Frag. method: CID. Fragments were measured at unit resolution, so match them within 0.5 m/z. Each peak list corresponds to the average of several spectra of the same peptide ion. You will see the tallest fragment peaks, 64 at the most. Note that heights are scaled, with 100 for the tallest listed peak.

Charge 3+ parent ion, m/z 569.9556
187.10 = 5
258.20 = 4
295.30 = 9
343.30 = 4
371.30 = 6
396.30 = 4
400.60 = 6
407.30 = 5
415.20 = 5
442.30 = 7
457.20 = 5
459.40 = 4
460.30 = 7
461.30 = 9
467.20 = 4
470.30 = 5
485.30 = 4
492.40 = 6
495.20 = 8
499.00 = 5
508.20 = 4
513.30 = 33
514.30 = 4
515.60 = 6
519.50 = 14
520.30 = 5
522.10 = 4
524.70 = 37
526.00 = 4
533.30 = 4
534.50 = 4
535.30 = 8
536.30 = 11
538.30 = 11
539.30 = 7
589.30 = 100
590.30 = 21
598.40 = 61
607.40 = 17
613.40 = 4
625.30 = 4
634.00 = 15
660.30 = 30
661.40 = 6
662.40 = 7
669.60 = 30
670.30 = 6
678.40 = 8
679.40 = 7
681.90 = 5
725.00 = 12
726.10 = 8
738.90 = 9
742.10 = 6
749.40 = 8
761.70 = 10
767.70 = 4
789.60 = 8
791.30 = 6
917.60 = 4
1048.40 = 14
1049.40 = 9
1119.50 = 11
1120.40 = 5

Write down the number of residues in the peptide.
Residue count: 16.

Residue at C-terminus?
It is arginine (R).

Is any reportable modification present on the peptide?
No modification to report.

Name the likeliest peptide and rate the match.
GEAIAAFMQEAPFIGR (very strong, 99%)

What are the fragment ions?
y5 589.30
y10(2+) 598.40
y9(2+) or b10(2+) 524.70
b6 513.30
y12(2+) 669.60
y6 or b7 660.30
y5 iso1 590.30
y11(2+) 634.00
b10 or y9 1048.40
b11 1119.50
y14(2+) 761.70
b14(2+) 738.90
y5(2+) 295.30
b6-H2O 495.20
b9(2+) 460.30
b5 442.30
y4 492.40
b4 371.30
b8 791.30
b11 iso1 1120.40
b2 187.10
b6 iso1 514.30
y8(2+) 459.40
b8(2+) 396.30
b3 258.20

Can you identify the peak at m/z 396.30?
Identity of m/z 396.30: b8(2+) - the first 8 residues (GEAIAAFM), charge 2+.

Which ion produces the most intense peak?
The ion y5 accounts for m/z 589.30: the last 5 residues (PFIGR), charge 1+.